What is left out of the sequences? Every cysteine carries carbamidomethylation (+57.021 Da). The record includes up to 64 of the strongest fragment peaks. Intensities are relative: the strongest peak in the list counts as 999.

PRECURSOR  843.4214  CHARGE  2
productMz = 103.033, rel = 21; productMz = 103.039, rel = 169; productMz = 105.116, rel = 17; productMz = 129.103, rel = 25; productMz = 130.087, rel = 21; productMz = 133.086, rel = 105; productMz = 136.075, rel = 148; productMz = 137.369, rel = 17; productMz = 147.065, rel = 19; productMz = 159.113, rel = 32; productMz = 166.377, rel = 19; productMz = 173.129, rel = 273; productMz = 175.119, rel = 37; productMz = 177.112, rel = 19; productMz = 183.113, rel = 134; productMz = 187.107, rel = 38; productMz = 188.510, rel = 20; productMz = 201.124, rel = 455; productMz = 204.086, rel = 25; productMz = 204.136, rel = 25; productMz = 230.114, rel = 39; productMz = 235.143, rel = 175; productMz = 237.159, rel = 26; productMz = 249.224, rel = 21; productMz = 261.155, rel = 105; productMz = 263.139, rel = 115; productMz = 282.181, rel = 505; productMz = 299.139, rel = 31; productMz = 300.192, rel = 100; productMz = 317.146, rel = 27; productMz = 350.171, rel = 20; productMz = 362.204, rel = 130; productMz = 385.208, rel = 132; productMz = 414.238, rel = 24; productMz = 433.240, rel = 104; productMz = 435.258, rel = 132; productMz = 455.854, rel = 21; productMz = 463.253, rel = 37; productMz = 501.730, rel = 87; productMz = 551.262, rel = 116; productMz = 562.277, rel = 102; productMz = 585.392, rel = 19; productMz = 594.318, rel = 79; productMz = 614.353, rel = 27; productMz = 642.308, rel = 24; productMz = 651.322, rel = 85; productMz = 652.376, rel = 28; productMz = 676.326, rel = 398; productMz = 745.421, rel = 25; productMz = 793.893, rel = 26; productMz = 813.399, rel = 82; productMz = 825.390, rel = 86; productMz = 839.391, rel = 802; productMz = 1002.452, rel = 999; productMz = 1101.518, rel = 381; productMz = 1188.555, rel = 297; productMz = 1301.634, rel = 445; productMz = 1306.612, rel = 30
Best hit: LDRISVYYNEATGGK, probability 90%
Molecular formula: C74H116N20O25
Monoisotopic mass: 1684.8420 Da
Share of listed intensity explained: 77%
Cleavages seen: 11 of 14
From protein: Tubulin beta chain (TUBB, P07437)
Taxon: Homo sapiens
Assigned peaks: 129.103 = y1-H2O, 130.087 = y1-NH3, 136.075 = Y immonium, 187.107 = y2-NH3, 201.124 = a2, 204.136 = y2, 230.114 = ATG internal, 235.143 = VY-CO internal, 261.155 = y3, 263.139 = VY internal, 282.181 = ISV-H2O internal, 300.192 = ISV internal, 350.171 = SVY internal, 362.204 = y4, 433.240 = y5, 463.253 = ISVY internal, 501.730 = y9++, 551.262 = y10++, 562.277 = y6, 642.308 = y12-H2O++, 651.322 = y12++, 676.326 = y7, 839.391 = y8, 1002.452 = y9, 1101.518 = y10, 1188.555 = y11, 1301.634 = y12

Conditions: Source organism: Homo sapiens. Recorded for this sample: material: colorectal tissue, microdissected cells (FFPE); clinical group: normal mucosa. Ions fragmented via HCD.